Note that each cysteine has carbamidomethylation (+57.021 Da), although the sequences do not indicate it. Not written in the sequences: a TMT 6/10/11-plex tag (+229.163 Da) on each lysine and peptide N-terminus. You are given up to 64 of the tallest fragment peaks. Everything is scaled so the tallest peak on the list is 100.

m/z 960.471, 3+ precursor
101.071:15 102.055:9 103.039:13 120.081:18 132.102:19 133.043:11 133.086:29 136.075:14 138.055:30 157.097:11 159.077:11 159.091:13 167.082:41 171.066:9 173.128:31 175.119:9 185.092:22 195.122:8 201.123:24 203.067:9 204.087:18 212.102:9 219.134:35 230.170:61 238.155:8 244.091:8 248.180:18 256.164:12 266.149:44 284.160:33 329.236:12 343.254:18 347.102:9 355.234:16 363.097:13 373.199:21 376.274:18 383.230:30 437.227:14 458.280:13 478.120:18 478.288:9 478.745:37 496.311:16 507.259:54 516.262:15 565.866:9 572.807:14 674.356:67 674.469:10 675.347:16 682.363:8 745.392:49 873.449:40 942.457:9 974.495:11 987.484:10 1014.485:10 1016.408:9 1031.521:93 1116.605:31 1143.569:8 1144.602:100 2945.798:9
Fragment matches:
| m/z | ion |
|---|---|
| 101.071 | Q immonium |
| 102.055 | E immonium |
| 132.102 | y1 |
| 133.043 | C(cam) immonium |
| 201.123 | y2-18 |
| 219.134 | y2 |
| 230.170 | cleaved tag |
| 266.149 | int(PSV-18) |
| 284.160 | int(PSV) |
| 329.236 | b1 |
| 347.102 | int(GEC) |
| 363.097 | int(CSD) |
| 383.230 | int(PSVV) |
| 458.280 | b2 |
| 478.120 | int(CSDD) |
| 496.311 | int(PSVVL) |
| 674.356 | b4 |
| 745.392 | b5 |
| 873.449 | b6 |
| 974.495 | b7 |
| 1014.485 | b8-17 |
| 1031.521 | b8 |
| 1116.605 | a9 |
| 1144.602 | b9 |
Ranking:
1. VETDAQTGLPSVVLGECSDDSASISL, 90%
Chemical formula: C117[13C]4H200N29[15N]O48S
Calculated mass: 2878.3957 Da
Explained intensity: 54%
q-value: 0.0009
Measured neutral mass: 2878.391 Da

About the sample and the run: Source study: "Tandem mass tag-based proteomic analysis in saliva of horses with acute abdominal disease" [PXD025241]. Species of origin: Equus caballus. The study asks how the salivary proteome of horses changes with acute abdominal disease, to find possible biomarkers. Saliva from diseased horses and healthy horses was labelled with TMT 6-plex and run in multiplexed sets, each containing a pooled internal standard. Sample details: material: saliva; mixed conditions: acute abdominal disease and healthy horses with pooled internal standard. Peptides were generated by digestion with trypsin. Source instrument: Q Exactive Plus.